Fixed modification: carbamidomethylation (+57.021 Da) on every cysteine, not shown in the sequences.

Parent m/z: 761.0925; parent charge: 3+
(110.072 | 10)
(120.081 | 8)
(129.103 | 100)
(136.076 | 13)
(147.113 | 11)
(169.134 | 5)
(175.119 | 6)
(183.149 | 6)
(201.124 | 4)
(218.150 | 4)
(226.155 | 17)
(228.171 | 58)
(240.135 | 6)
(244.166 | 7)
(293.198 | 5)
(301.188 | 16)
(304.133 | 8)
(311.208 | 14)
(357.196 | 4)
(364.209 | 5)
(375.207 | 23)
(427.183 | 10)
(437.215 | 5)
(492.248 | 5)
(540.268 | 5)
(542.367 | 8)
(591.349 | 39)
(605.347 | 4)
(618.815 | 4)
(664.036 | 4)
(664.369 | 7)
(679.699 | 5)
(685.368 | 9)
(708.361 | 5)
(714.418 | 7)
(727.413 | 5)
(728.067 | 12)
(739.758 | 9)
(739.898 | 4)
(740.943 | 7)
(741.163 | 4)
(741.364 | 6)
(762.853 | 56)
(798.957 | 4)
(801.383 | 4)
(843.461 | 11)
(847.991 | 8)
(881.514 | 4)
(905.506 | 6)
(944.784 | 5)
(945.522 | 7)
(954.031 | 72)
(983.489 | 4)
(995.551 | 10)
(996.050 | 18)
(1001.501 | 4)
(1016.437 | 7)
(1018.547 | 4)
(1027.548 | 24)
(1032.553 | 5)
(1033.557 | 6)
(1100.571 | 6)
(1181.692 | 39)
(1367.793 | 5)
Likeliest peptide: VKM[+15.9949]PDVDISVPKIEGDLKGPK - 99%
PTMs: oxidation on M3 | Molecular formula: C101H173N25O32S | Calculated mass: 2280.2399 Da | Matched intensity: 73% | Cleavages seen: 15 of 20 | Organism: Homo sapiens | Order taken from the database: V6-D7, P11-I13, G15-D16, L17-K18
Identified fragments:
y1-18: 129.10
y1: 147.11
int(IS): 201.12
y2-18: 226.16
b2: 228.17
y2: 244.17
y3: 301.19
b3-64: 311.21
b3-18: 357.20
b3: 375.21
int(PDVD): 427.18
b9-18^2: 492.25
int(PDVDI): 540.27
y5: 542.37
y11^2: 591.35
y19^3: 685.37
y7: 714.42
y20^3: 728.07
prec-64^3: 739.76
y14^2: 740.94
b7: 801.38
y8: 843.46
y16^2: 847.99
y17^2: 905.51
y18-17^2: 945.52
y18^2: 954.03
b9-18: 983.49
y19-64^2: 995.55
y19-64^2 isotope: 996.05
b9: 1001.50
y19-18^2: 1018.55
y19^2: 1027.55
b10: 1100.57
y11: 1181.69
y13: 1367.79

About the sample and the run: The sample comes from Homo sapiens. Experimental condition: clinical group: histologically normal; time: fetal; material: ovary; extract: basic reversed-phase peptide fractionation; method: basic reversed-phase fractionation, LTQ Orbitrap Velos; fraction: 22. The digesting enzyme was trypsin. Precursor fragmentation: HCD.